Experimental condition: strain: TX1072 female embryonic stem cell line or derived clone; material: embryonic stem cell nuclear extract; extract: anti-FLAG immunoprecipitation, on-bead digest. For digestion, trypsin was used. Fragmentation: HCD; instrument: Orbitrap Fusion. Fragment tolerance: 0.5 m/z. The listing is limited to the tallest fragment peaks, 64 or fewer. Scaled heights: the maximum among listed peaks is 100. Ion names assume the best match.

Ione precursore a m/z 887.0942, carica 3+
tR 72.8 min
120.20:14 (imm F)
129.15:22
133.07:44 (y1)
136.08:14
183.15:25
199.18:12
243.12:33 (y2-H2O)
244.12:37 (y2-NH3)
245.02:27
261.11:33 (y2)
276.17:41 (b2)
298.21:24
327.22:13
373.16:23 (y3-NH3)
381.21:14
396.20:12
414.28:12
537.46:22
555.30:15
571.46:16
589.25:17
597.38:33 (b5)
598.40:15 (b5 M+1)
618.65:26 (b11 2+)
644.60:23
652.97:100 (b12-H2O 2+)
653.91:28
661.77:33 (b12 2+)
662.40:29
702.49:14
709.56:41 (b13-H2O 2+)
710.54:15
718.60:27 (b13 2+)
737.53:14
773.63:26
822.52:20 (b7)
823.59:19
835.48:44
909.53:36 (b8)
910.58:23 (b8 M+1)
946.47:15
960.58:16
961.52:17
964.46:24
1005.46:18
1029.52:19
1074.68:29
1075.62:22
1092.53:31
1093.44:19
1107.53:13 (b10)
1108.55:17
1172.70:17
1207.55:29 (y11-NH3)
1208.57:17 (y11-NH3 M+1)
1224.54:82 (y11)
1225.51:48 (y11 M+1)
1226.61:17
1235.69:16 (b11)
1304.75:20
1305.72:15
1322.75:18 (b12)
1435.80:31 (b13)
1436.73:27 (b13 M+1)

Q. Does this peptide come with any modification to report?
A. No, nothing to report.

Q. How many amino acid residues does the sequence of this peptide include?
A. Peptide length = 24 residues.

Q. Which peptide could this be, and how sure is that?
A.
#1 FQLAHPQSPTQSLPLSTSSFDEQN: 99%

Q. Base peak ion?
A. m/z 652.97, ion b12-H2O 2+, the first 12 residues (FQLAHPQSPTQS), charge 2+ after loss of water.

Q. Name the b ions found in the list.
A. b2, b5, b7, b8, b10, b11, b12 and b13.